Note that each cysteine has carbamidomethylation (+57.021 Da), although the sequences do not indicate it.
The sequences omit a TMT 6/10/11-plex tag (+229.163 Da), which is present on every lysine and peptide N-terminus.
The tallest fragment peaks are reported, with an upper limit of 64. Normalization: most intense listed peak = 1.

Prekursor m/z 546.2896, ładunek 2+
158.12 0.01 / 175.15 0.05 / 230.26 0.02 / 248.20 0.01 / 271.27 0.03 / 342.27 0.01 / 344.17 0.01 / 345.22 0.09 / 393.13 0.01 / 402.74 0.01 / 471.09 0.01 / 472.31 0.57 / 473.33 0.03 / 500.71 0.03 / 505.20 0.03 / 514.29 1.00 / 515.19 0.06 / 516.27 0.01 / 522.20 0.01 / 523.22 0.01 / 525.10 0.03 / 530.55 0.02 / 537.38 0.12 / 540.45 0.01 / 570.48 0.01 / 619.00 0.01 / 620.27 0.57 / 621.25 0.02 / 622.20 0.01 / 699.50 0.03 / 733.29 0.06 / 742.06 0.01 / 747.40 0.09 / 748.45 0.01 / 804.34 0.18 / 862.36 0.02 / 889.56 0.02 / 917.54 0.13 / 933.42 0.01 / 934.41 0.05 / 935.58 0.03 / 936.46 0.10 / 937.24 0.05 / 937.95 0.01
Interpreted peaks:
175.15 → y1 +R
472.31 → y4 +LAL
747.40 → y6 +CD
345.22 → b1 +D
505.20 → b2 +C
620.27 → b3 +D
733.29 → b4 +L
804.34 → b5 +A
917.54 → b6 +L
271.27 → y2-NH3
537.38 → prec-H2O(2+)
473.33 → y4+i
621.25 → b3+i
748.45 → y6+i
Rank 1: DCDLALR (99%)
Modified residues: only the fixed ones | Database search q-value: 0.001 | Organism: Paratrimastix pyriformis | Neutral mass: 1090.565 Da | Stretches of unproven order: none

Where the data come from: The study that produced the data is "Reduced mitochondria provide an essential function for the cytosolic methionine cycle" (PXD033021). The sample material stems from Paratrimastix pyriformis. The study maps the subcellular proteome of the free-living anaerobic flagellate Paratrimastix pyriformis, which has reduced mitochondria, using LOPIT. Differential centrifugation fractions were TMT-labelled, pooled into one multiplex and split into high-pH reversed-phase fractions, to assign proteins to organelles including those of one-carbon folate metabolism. Conditions of this sample: material: cells; tmt channels: differential centrifugation subcellular fractions (LOPIT). The sample was digested using trypsin. Instrument: Orbitrap Fusion (fragmentation by CID). Fragment masses are of low resolution, good to about 0.5 m/z.